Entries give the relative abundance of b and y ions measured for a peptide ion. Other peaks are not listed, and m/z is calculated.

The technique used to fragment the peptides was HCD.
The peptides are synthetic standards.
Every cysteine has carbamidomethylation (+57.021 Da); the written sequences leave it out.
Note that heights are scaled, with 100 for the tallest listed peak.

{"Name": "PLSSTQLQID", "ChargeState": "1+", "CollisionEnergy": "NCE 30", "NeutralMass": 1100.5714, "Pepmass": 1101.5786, "mz": [211.144, 298.176, 375.187, 385.208, 486.256, 614.314, 727.398, 855.457, 968.541], "intensity": [27, 48, 19, 24, 27, 100, 83, 79, 39], "label": ["b(2)", "b(3)", "y(3)", "b(4)", "b(5)", "b(6)", "b(7)", "b(8)", "b(9)"]}

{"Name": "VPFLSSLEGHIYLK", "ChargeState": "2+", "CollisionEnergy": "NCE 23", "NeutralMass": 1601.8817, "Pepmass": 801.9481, "mz": [147.113, 197.128, 260.197, 344.197, 423.260, 457.281, 536.344, 544.313, 573.811, 590.822, 630.353, 631.345, 672.353, 673.403, 703.888, 728.895, 730.425, 752.414, 859.467, 873.472, 930.493, 972.551, 1059.583, 1067.552, 1146.615, 1180.636, 1259.699, 1343.699, 1406.768, 1456.783, 1503.821], "intensity": [13, 15, 14, 11, 16, 17, 9, 13, 5, 4, 8, 5, 14, 5, 26, 21, 19, 100, 19, 15, 5, 10, 21, 7, 48, 15, 15, 9, 20, 10, 6], "label": ["y(1)", "b(2)", "y(2)", "b(3)", "y(3)", "b(4)", "y(4)", "b(5)", "y(10)^2", "b(11)^2", "y(11)^2", "b(6)", "b(12)^2", "y(5)", "y(12)^2", "b(13)^2", "y(6)", "y(13)^2", "y(7)", "b(8)", "b(9)", "y(8)", "y(9)", "b(10)", "y(10)", "b(11)", "y(11)", "b(12)", "y(12)", "b(13)", "y(13)"]}

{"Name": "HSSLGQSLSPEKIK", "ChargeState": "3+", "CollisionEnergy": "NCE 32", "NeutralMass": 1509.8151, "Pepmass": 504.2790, "mz": [147.113, 213.111, 225.098, 241.622, 260.197, 305.651, 307.697, 312.130, 349.167, 351.213, 388.292, 407.755, 425.214, 449.225, 451.271, 482.236, 517.334, 543.811, 610.294, 614.387, 643.869, 682.862, 687.385, 697.326, 701.419, 810.410, 814.503, 897.442, 901.535, 1086.615, 1123.538], "intensity": [11, 2, 14, 5, 6, 12, 34, 5, 20, 23, 15, 2, 22, 10, 5, 30, 9, 2, 40, 100, 2, 3, 5, 59, 100, 7, 20, 5, 22, 2, 1], "label": ["y(1)", "b(4)^2", "b(2)", "b(5)^2", "y(2)", "b(6)^2", "y(5)^2", "b(3)", "b(7)^2", "y(6)^2", "y(3)", "y(7)^2", "b(4)", "b(9)^2", "y(8)^2", "b(5)", "y(4)", "y(10)^2", "b(6)", "y(5)", "y(12)^2", "b(13)^2", "y(13)^2", "b(7)", "y(6)", "b(8)", "y(7)", "b(9)", "y(8)", "y(10)", "b(11)"]}

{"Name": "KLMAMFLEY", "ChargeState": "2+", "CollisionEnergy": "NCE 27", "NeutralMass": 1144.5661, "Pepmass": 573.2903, "mz": [182.081, 242.186, 311.124, 361.690, 373.227, 418.232, 424.208, 444.264, 482.753, 571.276, 575.304, 722.373, 835.457, 964.499], "intensity": [100, 2, 13, 2, 7, 4, 5, 6, 1, 4, 27, 66, 82, 93], "label": ["y(1)", "b(2)", "y(2)", "b(6)^2", "b(3)", "b(7)^2", "y(3)", "b(4)", "b(8)^2", "y(4)", "b(5)", "b(6)", "b(7)", "b(8)"]}

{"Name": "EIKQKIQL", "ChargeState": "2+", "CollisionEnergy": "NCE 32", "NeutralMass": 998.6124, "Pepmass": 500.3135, "mz": [132.102, 243.134, 260.160, 370.737, 379.250, 434.766, 435.792, 499.287, 501.340, 627.382, 629.398, 740.466, 757.493], "intensity": [47, 92, 42, 32, 77, 65, 26, 19, 48, 16, 47, 26, 100], "label": ["y(1)", "b(2)", "y(2)", "b(6)^2", "y(6)^2", "b(7)^2", "y(7)^2", "b(4)", "y(4)", "b(5)", "y(5)", "b(6)", "y(6)"]}

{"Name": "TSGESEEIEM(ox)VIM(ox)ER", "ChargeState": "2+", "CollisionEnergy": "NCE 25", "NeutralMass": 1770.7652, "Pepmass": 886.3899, "mz": [175.119, 189.087, 246.108, 304.162, 375.151, 451.197, 462.183, 564.281, 591.226, 663.349, 699.318, 720.268, 763.839, 792.350, 810.385, 833.352, 835.866, 939.427, 962.395, 1052.511, 1109.430, 1181.554, 1208.499, 1310.597, 1321.583, 1397.629, 1468.618, 1583.693, 1597.661], "intensity": [15, 9, 4, 22, 25, 74, 9, 53, 16, 28, 9, 29, 4, 22, 40, 34, 6, 100, 14, 49, 12, 42, 18, 17, 15, 27, 4, 1, 2], "label": ["y(1)", "b(2)", "b(3)", "y(2)", "b(4)", "y(3)", "b(5)", "y(4)", "b(6)", "y(5)", "y(11)^2", "b(7)", "y(12)^2", "y(13)^2", "y(6)", "b(8)", "y(14)^2", "y(7)", "b(9)", "y(8)", "b(10)", "y(9)", "b(11)", "y(10)", "b(12)", "y(11)", "b(13)", "y(13)", "b(14)"]}

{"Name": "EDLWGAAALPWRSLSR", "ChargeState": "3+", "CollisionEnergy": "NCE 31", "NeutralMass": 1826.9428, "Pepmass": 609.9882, "mz": [175.119, 245.077, 358.161, 451.254, 507.796, 543.314, 578.833, 614.352, 642.862, 735.902, 792.444, 849.957], "intensity": [2, 16, 5, 4, 2, 8, 17, 14, 100, 49, 9, 2], "label": ["y(1)", "b(2)", "b(3)", "y(7)^2", "y(8)^2", "y(9)^2", "y(10)^2", "y(11)^2", "y(12)^2", "y(13)^2", "y(14)^2", "y(15)^2"]}

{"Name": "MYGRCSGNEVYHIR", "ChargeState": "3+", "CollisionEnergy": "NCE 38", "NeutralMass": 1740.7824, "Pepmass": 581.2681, "mz": [175.119, 213.135, 288.203, 294.666, 295.111, 425.262, 508.234, 588.325, 687.394, 724.347, 805.878, 812.318, 816.436, 926.361, 930.479, 987.501, 1055.403, 1074.533], "intensity": [56, 14, 23, 8, 5, 43, 4, 100, 30, 48, 60, 10, 11, 20, 8, 8, 25, 6], "label": ["y(1)", "y(3)^2", "y(2)", "y(4)^2", "b(2)", "y(3)", "b(4)", "y(4)", "y(5)", "y(12)^2", "y(13)^2", "b(7)", "y(6)", "b(8)", "y(7)", "y(8)", "b(9)", "y(9)"]}

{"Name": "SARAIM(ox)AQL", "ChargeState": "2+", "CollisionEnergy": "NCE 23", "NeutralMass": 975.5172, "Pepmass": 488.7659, "mz": [132.102, 159.076, 260.160, 315.178, 323.671, 331.198, 359.189, 386.215, 423.219, 478.233, 499.299, 646.334, 717.371, 818.455, 845.430], "intensity": [20, 4, 18, 9, 49, 9, 68, 4, 100, 8, 46, 99, 65, 2, 51], "label": ["y(1)", "b(2)", "y(2)", "b(3)", "b(6)^2", "y(3)", "b(7)^2", "b(4)", "b(8)^2", "y(4)", "b(5)", "b(6)", "b(7)", "y(7)", "b(8)"]}

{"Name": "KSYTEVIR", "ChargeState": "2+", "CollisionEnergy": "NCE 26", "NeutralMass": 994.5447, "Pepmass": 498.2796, "mz": [175.119, 216.134, 288.203, 379.198, 387.271, 516.314, 609.288, 617.362, 708.356, 780.425, 821.440, 867.457], "intensity": [8, 7, 2, 2, 5, 8, 2, 22, 2, 41, 3, 100], "label": ["y(1)", "b(2)", "y(2)", "b(3)", "y(3)", "y(4)", "b(5)", "y(5)", "b(6)", "y(6)", "b(7)", "y(7)"]}

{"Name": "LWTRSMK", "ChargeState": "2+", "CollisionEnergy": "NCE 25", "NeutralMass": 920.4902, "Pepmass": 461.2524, "mz": [147.113, 300.171, 404.710, 622.334, 775.392, 808.413], "intensity": [20, 20, 33, 100, 27, 47], "label": ["y(1)", "b(2)", "y(6)^2", "y(5)", "b(6)", "y(6)"]}